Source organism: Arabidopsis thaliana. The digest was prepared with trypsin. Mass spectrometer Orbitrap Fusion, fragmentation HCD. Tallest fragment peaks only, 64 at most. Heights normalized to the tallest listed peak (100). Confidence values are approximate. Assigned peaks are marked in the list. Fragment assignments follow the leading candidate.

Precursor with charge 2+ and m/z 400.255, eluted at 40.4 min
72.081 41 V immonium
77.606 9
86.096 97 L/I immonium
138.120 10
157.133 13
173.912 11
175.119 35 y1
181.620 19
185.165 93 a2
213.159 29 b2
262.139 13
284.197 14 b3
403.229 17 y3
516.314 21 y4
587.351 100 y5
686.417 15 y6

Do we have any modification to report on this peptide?
No, none to report.

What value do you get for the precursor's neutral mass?
Evaluating 2 × (m/z − 1.00728) gives 798.495 Da.

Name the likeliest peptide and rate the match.
#1 LVAIVER | near certain, 98%

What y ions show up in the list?
y1, y3, y4, y5 and y6.

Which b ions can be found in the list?
b2 and b3.

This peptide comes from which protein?
26S proteasome non-ATPase regulatory subunit 1 homolog B (RPN2B, Q9MAT0), residues 134 to 140; the same sequence is also encoded elsewhere (other genes: 2).

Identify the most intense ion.
The peak at m/z 587.351 belongs to y5, i.e. the last 5 residues (AIVER), charge 1+.